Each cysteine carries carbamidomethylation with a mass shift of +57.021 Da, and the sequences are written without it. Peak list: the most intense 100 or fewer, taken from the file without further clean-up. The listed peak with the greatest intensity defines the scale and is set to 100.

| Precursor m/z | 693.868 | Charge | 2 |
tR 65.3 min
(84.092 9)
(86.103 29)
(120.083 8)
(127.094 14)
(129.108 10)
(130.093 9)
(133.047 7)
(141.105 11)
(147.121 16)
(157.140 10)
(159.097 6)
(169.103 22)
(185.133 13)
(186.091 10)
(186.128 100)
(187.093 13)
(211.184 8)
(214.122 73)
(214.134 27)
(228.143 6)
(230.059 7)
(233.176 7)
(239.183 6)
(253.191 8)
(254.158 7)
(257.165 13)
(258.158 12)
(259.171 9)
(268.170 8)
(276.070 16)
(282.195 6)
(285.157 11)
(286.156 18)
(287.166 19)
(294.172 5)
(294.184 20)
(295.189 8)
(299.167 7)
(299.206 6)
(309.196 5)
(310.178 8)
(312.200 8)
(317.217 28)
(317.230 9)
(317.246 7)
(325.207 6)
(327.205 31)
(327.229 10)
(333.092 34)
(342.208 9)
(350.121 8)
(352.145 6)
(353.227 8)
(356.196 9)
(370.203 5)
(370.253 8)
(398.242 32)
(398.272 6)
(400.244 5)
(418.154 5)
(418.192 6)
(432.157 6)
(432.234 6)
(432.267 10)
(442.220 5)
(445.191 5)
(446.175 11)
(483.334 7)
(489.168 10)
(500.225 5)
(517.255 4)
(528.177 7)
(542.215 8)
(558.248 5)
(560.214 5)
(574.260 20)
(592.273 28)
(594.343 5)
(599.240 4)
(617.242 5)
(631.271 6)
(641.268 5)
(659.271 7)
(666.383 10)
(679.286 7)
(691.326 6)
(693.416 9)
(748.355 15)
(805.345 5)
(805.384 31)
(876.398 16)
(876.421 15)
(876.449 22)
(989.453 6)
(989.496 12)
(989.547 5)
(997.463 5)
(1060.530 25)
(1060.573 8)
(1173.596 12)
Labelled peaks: 186.128 a2, 214.122 b2, 285.157 int AGGV, 299.167 int IAGG, 299.206 a3, 309.196 b3-H2O, 310.178 b3-NH3, 317.217 y3, 327.205 b3, 398.242 b4, 432.157 int GVCD, 432.234 y4, 446.175 int CDGL, 574.260 y5-H2O, 592.273 y5, 691.326 y6, 748.355 y7, 805.384 y8, 876.421 y9, 989.496 y10, 1060.530 y11, 1173.596 y12
Candidates: {"NVIAIAGGVCDGLK": "secure"}
Elemental formula: C59H103N17O19S
Calculated mass: 1385.7337 Da
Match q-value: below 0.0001
From protein: Glycerol-3-phosphate dehydrogenase [NAD(P)+] (gpsA, O25614)
Location: 178-191
Observed mass: 1385.721 Da
Residues the ladder does not order: N1-V2, G12-K14

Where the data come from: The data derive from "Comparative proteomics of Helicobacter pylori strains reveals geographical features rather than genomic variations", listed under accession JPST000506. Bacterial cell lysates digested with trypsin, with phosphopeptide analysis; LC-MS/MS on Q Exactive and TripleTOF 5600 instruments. Sample details: organism: Helicobacter pylori. Protein cleavage by trypsin.